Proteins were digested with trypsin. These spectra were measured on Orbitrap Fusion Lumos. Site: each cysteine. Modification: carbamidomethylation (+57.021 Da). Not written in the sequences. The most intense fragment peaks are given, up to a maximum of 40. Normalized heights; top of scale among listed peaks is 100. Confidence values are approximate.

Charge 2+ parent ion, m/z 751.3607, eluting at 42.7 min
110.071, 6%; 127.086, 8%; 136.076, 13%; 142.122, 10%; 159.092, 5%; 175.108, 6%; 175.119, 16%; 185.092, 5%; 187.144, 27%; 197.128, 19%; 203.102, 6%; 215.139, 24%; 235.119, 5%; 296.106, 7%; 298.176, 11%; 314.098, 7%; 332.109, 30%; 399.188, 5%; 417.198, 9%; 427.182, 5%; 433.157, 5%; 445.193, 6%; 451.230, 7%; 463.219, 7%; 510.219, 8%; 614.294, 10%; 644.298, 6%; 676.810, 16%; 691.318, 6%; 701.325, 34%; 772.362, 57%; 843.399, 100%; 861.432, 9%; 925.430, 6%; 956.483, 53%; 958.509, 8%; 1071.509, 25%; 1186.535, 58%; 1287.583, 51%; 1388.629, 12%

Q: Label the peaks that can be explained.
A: 175.119 y1+ +R; 451.230 y3+ +FE; 614.294 y4+ +Y; 701.325 y5+ +S; 772.362 y6+ +A; 843.399 y7+ +A; 956.483 y8+ +I; 1071.509 y9+ +D; 1186.535 y10+ +D; 1287.583 y11+ +T; 644.298 y11++; 1388.629 y12+ +T; 215.139 b2+ +IT; 197.128 b2-H2O+; 298.176 b3-H2O+; 187.144 a2+; 175.108 internal-TT-CO; 185.092 internal-TT-H2O; 203.102 internal-TT; 314.098 internal-TDD-H2O; 332.109 internal-TDD; 433.157 internal-TTDD; 445.193 internal-TDDI; 136.076 imm(Y)

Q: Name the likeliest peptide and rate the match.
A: {"ITTDDIAASYFER": 0.99}

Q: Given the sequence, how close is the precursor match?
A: A theoretical m/z of 751.3621 puts the error at -1.9 ppm.

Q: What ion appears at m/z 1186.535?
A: The ion y10+ gives the peak at m/z 1186.535; it corresponds to the last 10 residues (DDIAASYFER), charge 1+.

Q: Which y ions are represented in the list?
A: y1, y3, y4, y5, y6, y7, y8, y9, y10, y11 and y12.